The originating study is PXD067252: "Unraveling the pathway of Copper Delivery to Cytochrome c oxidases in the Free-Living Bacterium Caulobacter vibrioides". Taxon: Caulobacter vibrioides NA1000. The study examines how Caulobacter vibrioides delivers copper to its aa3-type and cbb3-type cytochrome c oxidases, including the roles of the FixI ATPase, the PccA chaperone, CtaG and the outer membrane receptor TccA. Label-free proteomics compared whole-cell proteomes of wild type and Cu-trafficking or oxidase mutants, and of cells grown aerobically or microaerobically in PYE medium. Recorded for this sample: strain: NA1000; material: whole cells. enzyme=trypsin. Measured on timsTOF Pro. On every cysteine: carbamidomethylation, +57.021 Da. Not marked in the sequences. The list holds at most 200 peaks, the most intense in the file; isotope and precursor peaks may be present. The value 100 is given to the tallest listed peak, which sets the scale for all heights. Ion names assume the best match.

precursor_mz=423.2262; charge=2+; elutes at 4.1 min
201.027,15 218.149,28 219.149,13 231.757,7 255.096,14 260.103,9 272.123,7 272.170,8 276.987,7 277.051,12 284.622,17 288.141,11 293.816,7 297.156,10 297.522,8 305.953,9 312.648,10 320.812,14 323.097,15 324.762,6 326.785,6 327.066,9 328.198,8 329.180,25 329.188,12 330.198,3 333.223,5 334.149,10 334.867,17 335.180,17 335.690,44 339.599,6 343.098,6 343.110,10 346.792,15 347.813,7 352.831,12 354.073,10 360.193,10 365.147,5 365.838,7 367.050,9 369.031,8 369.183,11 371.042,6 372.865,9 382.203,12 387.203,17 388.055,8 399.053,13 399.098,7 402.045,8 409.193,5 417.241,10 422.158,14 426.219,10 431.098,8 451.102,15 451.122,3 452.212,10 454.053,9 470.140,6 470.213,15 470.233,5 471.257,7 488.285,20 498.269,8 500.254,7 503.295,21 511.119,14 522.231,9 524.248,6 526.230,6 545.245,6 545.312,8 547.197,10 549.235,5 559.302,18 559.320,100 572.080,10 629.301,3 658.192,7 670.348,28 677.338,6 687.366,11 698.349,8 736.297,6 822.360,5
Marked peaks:
- 218.15: y2
- 328.20: y3-H2O
- 329.18: y3-NH3
- 417.24: y4
- 471.26: y5-NH3
- 488.29: y5
- 500.25: b6
- 559.32: y6
- 670.35: y7-NH3
- 687.37: y7
Rank 1: ASQAAAQAK
How sure: 99%
Molecular formula: C34H60N12O13 | Theoretical neutral mass: 844.4403 Da | Share of listed intensity explained: 24% | Species: Caulobacter vibrioides | Measured neutral mass: 844.438 Da